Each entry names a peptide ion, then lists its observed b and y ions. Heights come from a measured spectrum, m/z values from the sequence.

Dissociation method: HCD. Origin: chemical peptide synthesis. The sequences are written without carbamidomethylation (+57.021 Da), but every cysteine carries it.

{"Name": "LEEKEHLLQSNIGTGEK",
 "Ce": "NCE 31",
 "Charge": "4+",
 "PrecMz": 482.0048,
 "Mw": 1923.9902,
 "peakList": [[147.113, 16.0, "y1+"], [217.616, 3.0, "y4++"], [243.134, 5.0, "b2+"], [246.127, 3.0, "y5++"], [276.155, 4.0, "y2+"], [302.669, 2.0, "y6++"], [315.161, 3.0, "b5++"], [333.177, 23.0, "y3+"], [383.690, 13.0, "b6++"], [434.225, 25.0, "y4+"], [440.232, 29.0, "b7++"], [441.230, 4.0, "b11+++"], [491.246, 100.0, "y5+"], [496.774, 27.0, "b8++"], [500.271, 3.0, "b4+"], [560.803, 47.0, "b9++"], [604.330, 37.0, "y6+"], [629.314, 4.0, "b5+"], [661.341, 27.0, "b11++"], [718.373, 3.0, "y7+"], [766.373, 15.0, "b6+"], [805.405, 2.0, "y8+"], [879.457, 12.0, "b7+"], [992.541, 14.0, "b8+"]]}

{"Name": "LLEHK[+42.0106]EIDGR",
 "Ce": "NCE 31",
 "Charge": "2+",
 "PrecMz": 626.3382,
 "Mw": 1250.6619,
 "peakList": [[175.119, 4.0, "y1+"], [227.175, 23.0, "b2+"], [232.140, 100.0, "y2+"], [347.167, 14.0, "y3+"], [356.218, 2.0, "b3+"], [448.733, 90.0, "y7++"], [460.251, 16.0, "y4+"], [493.277, 12.0, "b4+"], [513.254, 32.0, "y8++"], [569.796, 39.0, "y9++"], [589.294, 45.0, "y5+"], [663.382, 17.0, "b5+"], [759.400, 70.0, "y6+"], [792.425, 12.0, "b6+"], [896.458, 47.0, "y7+"], [905.509, 7.0, "b7+"], [1020.536, 31.0, "b8+"], [1025.501, 48.0, "y8+"], [1138.585, 5.0, "y9+"]]}

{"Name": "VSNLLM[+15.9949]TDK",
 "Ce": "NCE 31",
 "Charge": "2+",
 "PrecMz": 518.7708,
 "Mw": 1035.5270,
 "peakList": [[147.113, 6.0, "y1+"], [187.108, 44.0, "b2+"], [262.140, 7.0, "y2+"], [301.151, 23.0, "b3+"], [363.187, 22.0, "y3+"], [368.699, 2.0, "y6++"], [414.235, 8.0, "b4+"], [425.721, 1.0, "y7++"], [469.237, 1.0, "y8++"], [510.223, 46.0, "y4+"], [527.319, 1.0, "b5+"], [623.307, 91.0, "y5+"], [736.391, 43.0, "y6+"], [850.434, 81.0, "y7+"], [937.466, 100.0, "y8+"]]}

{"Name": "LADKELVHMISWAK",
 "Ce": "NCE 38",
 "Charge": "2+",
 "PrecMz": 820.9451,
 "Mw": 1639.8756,
 "peakList": [[147.113, 78.6, "y1+"], [185.128, 33.3, "b2+"], [218.150, 92.9, "y2+"], [300.155, 47.6, "b3+"], [404.229, 33.3, "y3+"], [453.756, 35.7, "b8++"], [491.261, 100.0, "y4+"], [519.276, 26.2, "b9++"], [557.293, 69.0, "b5+"], [604.345, 42.8, "y5+"], [670.377, 23.8, "b6+"], [671.371, 19.0, "y11++"], [735.386, 40.5, "y6+"], [769.445, 21.4, "b7+"], [872.445, 59.5, "y7+"], [971.513, 23.8, "y8+"], [1084.597, 31.0, "y9+"], [1150.629, 21.4, "b10+"], [1213.640, 28.6, "y10+"], [1237.661, 23.8, "b11+"]]}

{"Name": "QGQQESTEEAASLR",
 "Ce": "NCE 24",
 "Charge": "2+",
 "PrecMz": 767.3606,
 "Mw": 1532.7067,
 "peakList": [[175.119, 14.8, "y1+"], [186.087, 7.4, "b2+"], [288.203, 11.1, "y2+"], [314.146, 37.0, "b3+"], [375.235, 48.1, "y3+"], [442.204, 11.1, "b4+"], [446.272, 29.6, "y4+"], [517.309, 33.3, "y5+"], [571.247, 14.8, "b5+"], [610.791, 11.1, "y11++"], [646.352, 33.3, "y6+"], [674.821, 14.8, "y12++"], [775.394, 33.3, "y7+"], [876.442, 40.7, "y8+"], [963.474, 100.0, "y9+"], [1092.517, 48.1, "y10+"], [1220.575, 33.3, "y11+"]]}

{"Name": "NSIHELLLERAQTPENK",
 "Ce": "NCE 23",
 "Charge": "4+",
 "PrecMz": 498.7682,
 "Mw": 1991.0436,
 "peakList": [[147.113, 2.0, "y1+"], [202.082, 5.0, "b2+"], [244.129, 4.0, "y4++"], [261.156, 6.0, "y2+"], [347.680, 3.0, "b6++"], [395.879, 11.0, "y10+++"], [404.222, 2.0, "b7++"], [433.574, 3.0, "y11+++"], [472.251, 3.0, "y8++"], [487.251, 14.0, "y4+"], [536.773, 43.0, "y9++"], [559.969, 14.0, "y14+++"], [581.268, 3.0, "b5+"], [588.299, 2.0, "y5+"], [593.315, 100.0, "y10++"], [597.664, 28.0, "y15+++"], [626.674, 38.0, "y16+++"], [638.854, 1.0, "b11++"], [649.857, 26.0, "y11++"], [694.352, 12.0, "b6+"], [702.883, 2.0, "b12++"], [706.399, 3.0, "y12++"], [753.407, 3.0, "b13++"], [770.920, 7.0, "y13++"], [807.436, 5.0, "b7+"], [839.450, 1.0, "y14++"]]}

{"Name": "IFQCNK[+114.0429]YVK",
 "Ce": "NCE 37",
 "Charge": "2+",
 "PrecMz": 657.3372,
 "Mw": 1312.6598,
 "peakList": [[147.113, 67.0, "y1+"], [246.181, 23.0, "y2+"], [261.160, 30.0, "b2+"], [389.218, 8.0, "b3+"], [409.245, 34.0, "y3+"], [463.232, 5.0, "y6++"], [600.795, 3.0, "y8++"], [651.382, 31.0, "y4+"], [765.425, 37.0, "y5+"], [925.456, 100.0, "y6+"], [1053.515, 37.0, "y7+"], [1200.583, 23.0, "y8+"]]}

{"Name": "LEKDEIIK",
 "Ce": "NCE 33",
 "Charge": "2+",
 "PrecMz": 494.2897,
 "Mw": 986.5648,
 "peakList": [[147.113, 14.0, "y1+"], [243.134, 12.0, "b2+"], [260.197, 100.0, "y2+"], [373.226, 6.0, "y6++"], [373.281, 25.0, "y3+"], [437.748, 5.0, "y7++"], [486.256, 14.0, "b4+"], [615.298, 22.0, "b5+"], [617.350, 8.0, "y5+"], [728.383, 20.0, "b6+"], [745.445, 14.0, "y6+"], [874.488, 13.0, "y7+"]]}

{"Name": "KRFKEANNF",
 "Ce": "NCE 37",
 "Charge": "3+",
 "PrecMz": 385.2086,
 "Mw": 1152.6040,
 "peakList": [[166.086, 100.0, "y1+"], [216.640, 3.0, "b3++"], [280.687, 5.0, "b4++"], [285.203, 20.0, "b2+"], [345.208, 19.0, "b5++"], [380.727, 48.0, "b6++"], [432.272, 51.0, "b3+"], [437.748, 38.0, "b7++"], [494.770, 11.0, "b8++"], [560.367, 40.0, "b4+"], [689.409, 34.0, "b5+"], [760.446, 29.0, "b6+"], [874.489, 14.0, "b7+"]]}

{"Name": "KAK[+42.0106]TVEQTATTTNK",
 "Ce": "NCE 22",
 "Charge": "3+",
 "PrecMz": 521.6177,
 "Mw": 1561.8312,
 "peakList": [[147.113, 3.0, "y1+"], [261.156, 5.0, "y2+"], [282.653, 5.0, "y5++"], [285.684, 6.0, "b5++"], [318.172, 7.0, "y6++"], [350.205, 27.0, "b6++"], [362.203, 7.0, "y3+"], [368.695, 12.0, "y7++"], [370.245, 10.0, "b3+"], [414.235, 21.0, "b7++"], [432.725, 14.0, "y8++"], [463.251, 22.0, "y4+"], [464.759, 59.0, "b8++"], [471.293, 9.0, "b4+"], [497.246, 5.0, "y9++"], [500.277, 11.0, "b9++"], [550.801, 6.0, "b10++"], [564.299, 100.0, "y5+"], [570.361, 49.0, "b5+"], [635.336, 70.0, "y6+"], [699.404, 44.0, "b6+"], [708.870, 1.0, "b13++"], [736.384, 56.0, "y7+"], [827.462, 25.0, "b7+"], [864.442, 14.0, "y8+"], [928.510, 9.0, "b8+"], [993.485, 3.0, "y9+"], [999.547, 2.0, "b9+"]]}

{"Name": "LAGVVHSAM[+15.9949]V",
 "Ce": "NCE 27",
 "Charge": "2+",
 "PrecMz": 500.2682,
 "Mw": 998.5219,
 "peakList": [[118.086, 8.0, "y1+"], [185.128, 64.0, "b2+"], [242.150, 15.0, "b3+"], [265.122, 10.0, "y2+"], [341.218, 7.0, "b4+"], [368.211, 4.0, "b8++"], [408.208, 2.0, "y8++"], [423.191, 3.0, "y4+"], [440.287, 1.0, "b5+"], [441.729, 18.0, "b9++"], [443.726, 3.0, "y9++"], [560.250, 15.0, "y5+"], [577.346, 4.0, "b6+"], [659.318, 26.0, "y6+"], [664.378, 2.0, "b7+"], [735.415, 10.0, "b8+"], [758.387, 5.0, "y7+"], [815.408, 100.0, "y8+"], [882.450, 13.0, "b9+"], [886.445, 44.0, "y9+"]]}

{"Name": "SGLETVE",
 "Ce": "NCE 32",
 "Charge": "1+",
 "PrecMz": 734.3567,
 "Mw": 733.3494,
 "peakList": [[145.061, 7.9, "b2+"], [148.060, 25.0, "y1+"], [247.129, 34.2, "y2+"], [258.145, 100.0, "b3+"], [348.177, 13.2, "y3+"], [387.187, 72.4, "b4+"], [488.235, 54.0, "b5+"], [587.304, 14.5, "b6+"]]}

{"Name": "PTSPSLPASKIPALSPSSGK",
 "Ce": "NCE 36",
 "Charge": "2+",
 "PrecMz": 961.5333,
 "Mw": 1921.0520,
 "peakList": [[147.113, 5.0, "y1+"], [199.108, 11.0, "b2+"], [204.134, 7.0, "y2+"], [286.140, 12.0, "b3+"], [291.166, 14.0, "y3+"], [378.198, 7.0, "y4+"], [470.225, 4.0, "b5+"], [475.251, 69.0, "y5+"], [562.283, 30.0, "y6+"], [583.309, 9.0, "b6+"], [670.383, 4.0, "y14++"], [675.367, 10.0, "y7+"], [746.404, 4.0, "y8+"], [843.457, 100.0, "y9+"], [956.541, 13.0, "y10+"], [1079.609, 4.0, "b11+"], [1084.636, 3.0, "y11+"], [1171.668, 4.0, "y12+"], [1339.758, 41.0, "y14+"], [1452.842, 3.0, "y15+"]]}